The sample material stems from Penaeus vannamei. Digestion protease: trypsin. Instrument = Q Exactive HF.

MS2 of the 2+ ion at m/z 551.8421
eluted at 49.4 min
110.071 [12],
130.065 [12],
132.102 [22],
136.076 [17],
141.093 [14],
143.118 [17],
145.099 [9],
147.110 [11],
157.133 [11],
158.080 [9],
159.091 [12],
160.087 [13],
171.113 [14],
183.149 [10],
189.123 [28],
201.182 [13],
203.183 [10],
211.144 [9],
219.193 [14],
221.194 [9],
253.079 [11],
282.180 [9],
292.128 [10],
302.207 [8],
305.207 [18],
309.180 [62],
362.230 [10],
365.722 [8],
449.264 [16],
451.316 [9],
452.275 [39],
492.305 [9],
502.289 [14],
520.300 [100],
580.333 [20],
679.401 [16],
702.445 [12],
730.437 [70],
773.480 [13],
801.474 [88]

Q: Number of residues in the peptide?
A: Its length is 9 residues.

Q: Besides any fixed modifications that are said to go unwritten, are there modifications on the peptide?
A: Yes. Modification(s): an iTRAQ 8-plex tag on the N-terminus.

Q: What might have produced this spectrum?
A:
  [iTRAQ8plex]-GSAPLAIGL (confidence 99%)

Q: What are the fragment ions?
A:
132.102: y1
171.113: y2-H2O
183.149: int PL-CO
189.123: y2
211.144: int PL
282.180: int APL
302.207: y3
362.230: b1
449.264: b2
492.305: a3
502.289: b3-H2O
520.300: b3
702.445: a5
730.437: b5
773.480: a6
801.474: b6

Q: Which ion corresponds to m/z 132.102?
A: The ion observed at m/z 132.102 is y1. It represents the last residue (L), charge 1+.

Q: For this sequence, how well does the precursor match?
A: Computed m/z 551.8423, giving -0.4 ppm error.

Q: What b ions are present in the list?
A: b1, b2, b3, b5 and b6.

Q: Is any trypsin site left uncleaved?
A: There are none.